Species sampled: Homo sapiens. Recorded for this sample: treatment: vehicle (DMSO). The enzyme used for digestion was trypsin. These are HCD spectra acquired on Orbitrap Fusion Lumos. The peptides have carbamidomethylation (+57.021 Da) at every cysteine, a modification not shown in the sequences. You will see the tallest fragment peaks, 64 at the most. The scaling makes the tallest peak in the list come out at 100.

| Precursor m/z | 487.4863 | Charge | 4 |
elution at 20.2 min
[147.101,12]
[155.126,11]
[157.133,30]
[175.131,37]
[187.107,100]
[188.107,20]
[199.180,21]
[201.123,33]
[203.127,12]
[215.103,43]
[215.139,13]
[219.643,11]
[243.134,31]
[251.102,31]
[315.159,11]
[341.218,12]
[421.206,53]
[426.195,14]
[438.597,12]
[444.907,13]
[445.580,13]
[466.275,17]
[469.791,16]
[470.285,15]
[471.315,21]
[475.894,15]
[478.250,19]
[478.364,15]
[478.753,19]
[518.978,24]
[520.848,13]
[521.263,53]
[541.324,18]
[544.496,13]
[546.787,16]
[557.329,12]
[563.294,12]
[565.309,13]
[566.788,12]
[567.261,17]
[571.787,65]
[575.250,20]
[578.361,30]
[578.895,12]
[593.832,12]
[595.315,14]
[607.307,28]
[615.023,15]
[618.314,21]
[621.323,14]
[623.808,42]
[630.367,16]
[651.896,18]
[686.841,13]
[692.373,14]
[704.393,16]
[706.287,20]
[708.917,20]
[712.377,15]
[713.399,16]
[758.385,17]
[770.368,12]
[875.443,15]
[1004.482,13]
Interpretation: ATCIEMVTSLAYTHHGR
Conf.: probable, 90%
Modified residues: only the fixed ones
Calculated mass: 1945.9139 Da
Precursor mass error: +1.1 ppm
Bond coverage: 7 of 16
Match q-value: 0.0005
From protein: 26S proteasome non-ATPase regulatory subunit 5 (PSMD5, Q16401)
Protein positions: 225-241
Precursor neutral mass: 1945.916 Da
Residues whose order the peaks leave open: A1-E5, S9-L10, T13-R17
What each peak is:
mz,ion
421.206,y7++
521.263,y9++
571.787,y10++
575.250,b5
607.307,y5
621.323,y11++
686.841,y12++
706.287,b6
770.368,y6